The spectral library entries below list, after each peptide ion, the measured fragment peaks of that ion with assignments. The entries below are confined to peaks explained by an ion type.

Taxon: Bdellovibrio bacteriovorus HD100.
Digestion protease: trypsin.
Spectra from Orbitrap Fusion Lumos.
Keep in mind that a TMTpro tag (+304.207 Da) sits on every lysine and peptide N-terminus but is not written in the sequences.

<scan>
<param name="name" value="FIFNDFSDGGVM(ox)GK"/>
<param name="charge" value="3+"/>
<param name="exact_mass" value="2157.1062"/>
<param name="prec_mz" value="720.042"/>
<mz_values>508.340 941.502 565.365 655.374 591.378 452.284 120.081 328.191 712.434 451.318 296.193 305.214 826.470 230.077 377.146 537.371</mz_values>
<intensity_values>100 91 91 69 61 55 53 41 39 35 25 23 20 11 11 10</intensity_values>
<assignment>"y2" "b5" "b2" "y3" "y3-CH4SO" "b1" "imm. F" "y3²⁺" "b3" "y1" "y3-CH4SO²⁺" "whole tag" "b4" "ND internal" "FND internal" "a2"</assignment>
</scan>
Certainty: confident